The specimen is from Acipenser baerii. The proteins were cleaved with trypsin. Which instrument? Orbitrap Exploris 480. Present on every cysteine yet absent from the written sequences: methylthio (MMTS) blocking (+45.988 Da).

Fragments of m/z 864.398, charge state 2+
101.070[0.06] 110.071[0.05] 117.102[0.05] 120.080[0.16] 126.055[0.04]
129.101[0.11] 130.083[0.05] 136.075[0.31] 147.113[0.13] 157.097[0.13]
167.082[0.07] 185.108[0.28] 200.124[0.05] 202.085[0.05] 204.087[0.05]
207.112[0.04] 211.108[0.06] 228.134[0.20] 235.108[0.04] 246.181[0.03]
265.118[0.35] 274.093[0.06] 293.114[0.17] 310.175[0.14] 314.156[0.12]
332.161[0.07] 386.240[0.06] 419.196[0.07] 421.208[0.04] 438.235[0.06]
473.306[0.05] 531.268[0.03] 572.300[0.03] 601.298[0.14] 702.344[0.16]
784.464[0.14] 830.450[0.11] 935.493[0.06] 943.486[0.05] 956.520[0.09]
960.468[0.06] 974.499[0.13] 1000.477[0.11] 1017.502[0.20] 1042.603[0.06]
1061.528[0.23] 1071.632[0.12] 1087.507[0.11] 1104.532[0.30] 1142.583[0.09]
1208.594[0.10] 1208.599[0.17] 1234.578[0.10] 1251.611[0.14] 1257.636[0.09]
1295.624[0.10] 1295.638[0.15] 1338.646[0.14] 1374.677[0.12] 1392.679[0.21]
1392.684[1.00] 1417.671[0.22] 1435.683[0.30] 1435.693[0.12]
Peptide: YEPSFSGSK[Carbamyl]TYQYK
Probability correct: 85%
PTMs: carbamylation on K9; Cleavages seen: 11 of 13; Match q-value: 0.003; Order not fixed by the main ion series: Y1-E2, S8-K9
Fragment annotation: 101.070 is Q immonium | 120.080 is F immonium | 129.101 is y1-H2O | 136.075 is Y immonium | 147.113 is y1 | 207.112 is int. SF-CO | 235.108 is int. SF | 265.118 is a2 | 293.114 is b2 | 310.175 is y2 | 332.161 is int. PSF | 419.196 is int. PSFS | 421.208 is y3-NH3 | 438.235 is y3 | 601.298 is y4 | 702.344 is y5 | 960.468 is y7 | 1000.477 is y8-NH3 | 1017.502 is y8 | 1087.507 is y9-NH3 | 1104.532 is y9 | 1234.578 is y10-NH3 | 1251.611 is y10 | 1338.646 is y11 | 1417.671 is y12-H2O | 1435.683 is y12